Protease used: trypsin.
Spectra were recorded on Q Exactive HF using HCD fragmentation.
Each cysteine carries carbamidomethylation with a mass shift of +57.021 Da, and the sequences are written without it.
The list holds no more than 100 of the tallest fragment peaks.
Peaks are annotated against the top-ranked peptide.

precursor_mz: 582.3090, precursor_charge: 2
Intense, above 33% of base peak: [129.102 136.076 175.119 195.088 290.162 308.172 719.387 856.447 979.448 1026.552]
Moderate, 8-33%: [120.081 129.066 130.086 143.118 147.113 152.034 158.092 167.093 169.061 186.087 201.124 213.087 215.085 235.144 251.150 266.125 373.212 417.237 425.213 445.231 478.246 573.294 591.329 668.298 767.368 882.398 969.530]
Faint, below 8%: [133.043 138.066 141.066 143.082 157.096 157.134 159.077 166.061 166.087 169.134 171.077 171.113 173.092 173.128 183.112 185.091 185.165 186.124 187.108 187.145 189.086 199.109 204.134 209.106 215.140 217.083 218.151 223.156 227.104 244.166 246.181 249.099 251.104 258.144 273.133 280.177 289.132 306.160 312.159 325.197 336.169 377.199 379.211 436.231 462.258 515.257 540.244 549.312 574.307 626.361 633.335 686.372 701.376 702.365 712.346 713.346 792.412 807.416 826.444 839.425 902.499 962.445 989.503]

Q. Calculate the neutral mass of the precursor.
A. Evaluating 2 × (m/z − 1.00728) gives 1162.603 Da.

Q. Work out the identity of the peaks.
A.
| m/z | ion |
|---|---|
| 175.119 | y1 |
| 306.160 | y2 |
| 377.199 | y3 |
| 478.246 | y4 |
| 591.329 | y5 |
| 719.387 | y6 |
| 856.447 | y7 |
| 969.530 | y8 |
| 1026.552 | y9 |
| 195.088 | b2 |
| 308.172 | b3 |
| 445.231 | b4 |
| 573.294 | b5 |
| 686.372 | b6 |
| 989.503 | b9 |
| 158.092 | y1-NH3 |
| 289.132 | y2-NH3 |
| 574.307 | y5-NH3 |
| 701.376 | y6-H2O |
| 702.365 | y6-NH3 |
| 839.425 | y7-NH3 |
| 290.162 | b3-H2O |
| 167.093 | a2 |
| 280.177 | a3 |
| 417.237 | a4 |
| 143.118 | internal GL-CO |
| 171.113 | internal GL |
| 173.092 | internal TA |
| 187.145 | internal LT-CO |
| 215.140 | internal LT |
| 223.156 | internal LH-CO |
| 251.150 | internal LH |
| 266.125 | internal HQ |
| 379.211 | internal LHQ |
| 436.231 | internal GLHQ |

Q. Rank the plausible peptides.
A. HGLHQLTAMR
Estimated confidence: 0.99

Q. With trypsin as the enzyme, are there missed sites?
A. None present.

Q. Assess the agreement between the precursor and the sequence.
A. Calc. m/z 582.3087, error +0.4 ppm.

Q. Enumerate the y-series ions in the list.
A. y1, y2, y3, y4, y5, y6, y7, y8 and y9.